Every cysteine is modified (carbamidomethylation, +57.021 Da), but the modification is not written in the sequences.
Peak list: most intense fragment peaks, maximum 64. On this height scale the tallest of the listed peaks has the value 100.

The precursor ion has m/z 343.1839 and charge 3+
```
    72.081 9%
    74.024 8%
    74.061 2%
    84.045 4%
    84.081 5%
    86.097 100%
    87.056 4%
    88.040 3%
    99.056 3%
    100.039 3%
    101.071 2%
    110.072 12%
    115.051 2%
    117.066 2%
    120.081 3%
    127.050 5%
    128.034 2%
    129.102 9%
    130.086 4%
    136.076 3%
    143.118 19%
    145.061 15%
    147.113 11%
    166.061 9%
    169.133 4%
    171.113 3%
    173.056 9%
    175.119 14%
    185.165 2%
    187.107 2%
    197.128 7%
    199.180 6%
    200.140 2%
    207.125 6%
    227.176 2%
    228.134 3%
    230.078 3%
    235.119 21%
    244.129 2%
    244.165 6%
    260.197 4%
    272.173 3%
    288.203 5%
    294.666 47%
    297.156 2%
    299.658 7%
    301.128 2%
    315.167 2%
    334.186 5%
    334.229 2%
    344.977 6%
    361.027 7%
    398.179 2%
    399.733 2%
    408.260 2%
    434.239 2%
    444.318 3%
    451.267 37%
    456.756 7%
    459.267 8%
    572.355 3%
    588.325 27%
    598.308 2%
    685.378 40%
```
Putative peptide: N(+0.98)GGIPHYLR
Chance of being right: 0.99
Formula: C46H70N14O13
Calculated monoisotopic mass: 1026.5247 Da
Precursor mass error: +5.0 ppm
Matched intensity: 70%
Cleavages seen: 8 of 8
Order not fixed by the main ion series: none
Identified fragments: 86.097: Imm-L/I | 87.056: internal-GG-CO | 88.040: a1+ | 110.072: Imm-H | 115.051: internal-GG | 136.076: Imm-Y | 143.118: internal-GI-CO | 145.061: a2+ | 171.113: internal-GI | 173.056: b2+ | 175.119: y1+ | 207.125: internal-PH-CO | 228.134: internal-GGI | 230.078: b3+ | 235.119: internal-PH | 288.203: y2+ | 294.666: y4++ | 301.128: internal-HY | 398.179: internal-PHY | 399.733: y6++ | 434.239: y3-NH3+ | 451.267: y3+ | 456.756: y8++ | 588.325: y4+ | 685.378: y5+

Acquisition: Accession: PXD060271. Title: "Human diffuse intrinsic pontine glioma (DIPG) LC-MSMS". The sample comes from Homo sapiens. Protein digestion was performed with trypsin. Acquisition: HCD on Q Exactive HF.